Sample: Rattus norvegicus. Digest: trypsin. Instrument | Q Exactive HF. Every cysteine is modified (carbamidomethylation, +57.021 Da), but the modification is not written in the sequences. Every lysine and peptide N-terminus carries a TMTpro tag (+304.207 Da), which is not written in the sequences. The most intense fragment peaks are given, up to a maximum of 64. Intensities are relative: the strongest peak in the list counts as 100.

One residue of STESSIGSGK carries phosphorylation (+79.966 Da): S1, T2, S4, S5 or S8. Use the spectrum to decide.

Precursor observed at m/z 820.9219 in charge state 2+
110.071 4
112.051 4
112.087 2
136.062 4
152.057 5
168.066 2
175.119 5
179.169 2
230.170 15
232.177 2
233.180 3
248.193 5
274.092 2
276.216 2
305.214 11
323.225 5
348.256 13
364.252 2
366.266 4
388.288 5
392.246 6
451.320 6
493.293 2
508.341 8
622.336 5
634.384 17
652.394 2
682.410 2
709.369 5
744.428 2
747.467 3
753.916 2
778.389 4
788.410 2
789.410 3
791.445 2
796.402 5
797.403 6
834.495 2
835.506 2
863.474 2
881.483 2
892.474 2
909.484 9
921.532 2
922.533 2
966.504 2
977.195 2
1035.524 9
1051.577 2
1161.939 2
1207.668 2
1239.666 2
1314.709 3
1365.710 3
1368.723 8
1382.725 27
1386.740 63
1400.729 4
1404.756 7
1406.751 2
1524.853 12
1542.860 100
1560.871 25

The signal assigned to b5 at 796.402, b6 at 909.484 and b7 at 966.504 is compatible with S8 and not with S5. Fits S8, not S4: b4 at 709.369, b5 at 796.402 and b6 at 909.484. The observation of b3 at 622.336, b4 at 709.369 and b6 at 909.484 is consistent with S8 and inconsistent with T2. The modification sits at S8, so the peptide is STESSIGS[+79.9663]GK.

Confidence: 99%
Peak annotations: 451.32 y1, 508.34 y2, 392.25 b1, 493.29 b2, 622.34 b3, 709.37 b4, 796.40 b5, 909.48 b6, 966.50 b7, 634.38 y4-H3PO4, 747.47 y5-H3PO4, 834.50 y6-H3PO4, 921.53 y7-H3PO4, 778.39 b5-H2O, 1035.52 b8-H3PO4, 364.25 a1, 881.48 a6, 305.21 cleaved tag, 835.51 y6-H3PO4 M+1